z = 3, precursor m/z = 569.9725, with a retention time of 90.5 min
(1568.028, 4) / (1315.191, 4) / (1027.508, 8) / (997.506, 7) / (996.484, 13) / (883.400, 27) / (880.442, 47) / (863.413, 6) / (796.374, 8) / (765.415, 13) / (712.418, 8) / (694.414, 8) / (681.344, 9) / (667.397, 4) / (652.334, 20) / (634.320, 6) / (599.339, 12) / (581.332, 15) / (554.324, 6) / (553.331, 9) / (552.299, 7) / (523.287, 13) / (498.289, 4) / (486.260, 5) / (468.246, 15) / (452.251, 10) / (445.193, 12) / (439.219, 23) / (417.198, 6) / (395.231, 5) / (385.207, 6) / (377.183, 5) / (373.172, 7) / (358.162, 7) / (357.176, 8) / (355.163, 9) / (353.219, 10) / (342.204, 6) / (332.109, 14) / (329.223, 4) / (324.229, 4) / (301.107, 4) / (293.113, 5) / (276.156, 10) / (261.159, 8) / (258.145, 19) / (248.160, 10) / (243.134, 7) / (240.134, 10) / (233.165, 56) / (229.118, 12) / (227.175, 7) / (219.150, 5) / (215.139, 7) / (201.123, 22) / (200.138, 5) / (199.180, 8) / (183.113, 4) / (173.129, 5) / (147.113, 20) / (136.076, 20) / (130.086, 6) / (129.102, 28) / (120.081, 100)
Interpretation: EKDILILSDEIYEK
Est. probability: 99%
PTMs: none | Chemical formula: C77H126N16O27 | Calculated monoisotopic mass: 1706.8978 Da | Intensity explained: 40% | Backbone bonds with an ion: 12 of 13 | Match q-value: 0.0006
Identified fragments:
147.113	y1
276.156	y2
439.219	y3
552.299	y4
681.344	y5
796.374	y6
883.400	y7
996.484	y8
258.145	b2
373.172	b3
486.260	b4
599.339	b5
712.418	b6
129.102	y1-H2O
130.086	y1-NH3
240.134	b2-H2O
355.163	b3-H2O
468.246	b4-H2O
581.332	b5-H2O
694.414	b6-H2O
332.109	internal-SDE
342.204	internal-DIL
358.162	internal-DEI
445.193	internal-LSDE
136.076	immonium Y

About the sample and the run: Sample conditions: organism: Clostridium kluyveri-dominated enrichment culture; material: cell pellet; medium: mineral medium. Cleavage enzyme: trypsin. Spectra from Q Exactive, fragmentation method HCD.